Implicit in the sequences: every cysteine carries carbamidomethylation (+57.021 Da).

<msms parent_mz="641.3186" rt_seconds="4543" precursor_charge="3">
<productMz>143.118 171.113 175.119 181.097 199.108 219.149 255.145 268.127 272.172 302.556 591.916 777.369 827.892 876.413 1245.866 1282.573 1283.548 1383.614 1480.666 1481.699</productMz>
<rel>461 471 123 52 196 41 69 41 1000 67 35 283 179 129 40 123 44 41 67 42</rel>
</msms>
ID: GIPTSGFLSDRENFEPR (90%)
Modified residues: none; Formula: C84H128N24O28; Precursor error: +0.5 ppm; Explained intensity: 85%; Backbone bonds with an ion: 5 of 16; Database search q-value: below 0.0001; Order not fixed by the main ion series: G1-I2, S5-E15
Assignments:
a2 143.118
b2 171.113
y1 175.119
internal PT-H2O 181.097
internal PT 199.108
y2-NH3 255.145
y2 272.172
y13²⁺ 777.369
y14²⁺ 827.892
y15²⁺ 876.413

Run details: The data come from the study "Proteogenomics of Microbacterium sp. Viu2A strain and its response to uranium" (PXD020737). Source organism: Microbacterium sp. Experimental condition: strain: Viu2A. Peptides were produced with trypsin as the protease. Mass spectrometer used: Q Exactive HF.